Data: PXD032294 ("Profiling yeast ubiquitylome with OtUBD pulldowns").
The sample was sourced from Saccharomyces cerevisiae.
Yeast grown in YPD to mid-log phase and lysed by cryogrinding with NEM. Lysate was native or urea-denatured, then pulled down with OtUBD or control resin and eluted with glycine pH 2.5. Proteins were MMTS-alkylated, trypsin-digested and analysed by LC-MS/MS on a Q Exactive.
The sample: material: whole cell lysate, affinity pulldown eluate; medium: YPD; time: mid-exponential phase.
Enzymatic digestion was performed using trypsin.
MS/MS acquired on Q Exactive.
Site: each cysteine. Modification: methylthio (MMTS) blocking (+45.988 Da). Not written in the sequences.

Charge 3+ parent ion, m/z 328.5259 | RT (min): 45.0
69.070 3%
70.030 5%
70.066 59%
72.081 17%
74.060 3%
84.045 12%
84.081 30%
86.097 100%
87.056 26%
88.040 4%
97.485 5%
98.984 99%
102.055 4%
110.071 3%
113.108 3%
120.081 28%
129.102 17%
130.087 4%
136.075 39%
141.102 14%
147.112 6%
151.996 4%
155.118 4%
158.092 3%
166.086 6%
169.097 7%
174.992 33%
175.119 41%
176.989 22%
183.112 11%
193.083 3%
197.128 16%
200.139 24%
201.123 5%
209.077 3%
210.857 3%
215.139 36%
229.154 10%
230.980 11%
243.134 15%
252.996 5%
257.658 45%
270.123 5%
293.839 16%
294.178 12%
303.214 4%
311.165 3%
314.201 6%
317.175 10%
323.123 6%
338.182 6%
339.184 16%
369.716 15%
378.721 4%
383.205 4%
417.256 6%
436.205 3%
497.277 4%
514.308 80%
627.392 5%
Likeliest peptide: NLEIPNKR
Chance of being right: 99%
PTMs: none
Molecular formula: C42H74N14O13
Monoisotopic mass: 982.5560 Da
Explained intensity: 52%
Bonds covered: 6 of 7
Protein: Vacuolar cation-chloride cotransporter 1 (VHC1, P38329)
Position in protein: 720-727
Order not shown by the fragments: N1-L2
Assigned peaks:
86.10 → L/I immonium
514.31 → y4
70.07 → P immonium
257.66 → y4 2+
175.12 → y1
215.14 → internal LE-CO
84.08 → K-NH3 immonium
87.06 → a1
200.14 → a2
243.13 → internal LE
369.72 → y6-H2O 2+
84.05 → E-H2O immonium
417.26 → y3
314.20 → y5 2+
627.39 → y5
303.21 → y2
497.28 → y4-NH3
102.06 → E immonium
378.72 → y6 2+
158.09 → y1-NH3